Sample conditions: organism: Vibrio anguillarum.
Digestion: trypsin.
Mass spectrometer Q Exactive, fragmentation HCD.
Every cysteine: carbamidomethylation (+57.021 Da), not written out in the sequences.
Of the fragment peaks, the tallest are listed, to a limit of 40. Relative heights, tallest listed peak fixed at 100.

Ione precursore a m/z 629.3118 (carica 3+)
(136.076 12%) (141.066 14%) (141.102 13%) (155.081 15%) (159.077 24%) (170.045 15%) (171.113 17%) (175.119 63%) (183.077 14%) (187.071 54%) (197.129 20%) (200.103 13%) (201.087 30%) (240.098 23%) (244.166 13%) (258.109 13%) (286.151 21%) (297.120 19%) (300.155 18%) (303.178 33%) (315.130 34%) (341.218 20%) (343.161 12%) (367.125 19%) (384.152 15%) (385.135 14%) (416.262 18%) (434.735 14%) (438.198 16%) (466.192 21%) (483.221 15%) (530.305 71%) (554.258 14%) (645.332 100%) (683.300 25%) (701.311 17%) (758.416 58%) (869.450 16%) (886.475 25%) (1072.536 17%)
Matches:
1) QADSVAELGEQIDNLQR (99%)
Mods: none
Error: -2.2 ppm
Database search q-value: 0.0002
Measured neutral mass: 1884.914 Da
Stretches of unproven order: Q1-A2, S4-E7, G9-E10
Peak identities:
- internal-AD-CO, 159.077
- internal-VA, 171.113
- y1, 175.119
- b2-NH3, 183.077
- internal-AD, 187.071
- b2, 200.103
- internal-AE, 201.087
- internal-EQ-H2O, 240.098
- internal-EQ, 258.109
- y2-NH3, 286.151
- b3-H2O, 297.120
- internal-VAE, 300.155
- y2, 303.178
- b3, 315.130
- internal-IDN, 343.161
- b4-H2O, 384.152
- b4-NH3, 385.135
- y3, 416.262
- y7-H2O²⁺, 434.735
- b5-H2O, 483.221
- y4, 530.305
- b6-H2O, 554.258
- y5, 645.332
- b7-H2O, 683.300
- b7, 701.311
- y6, 758.416
- y7-NH3, 869.450
- y7, 886.475
- y9, 1072.536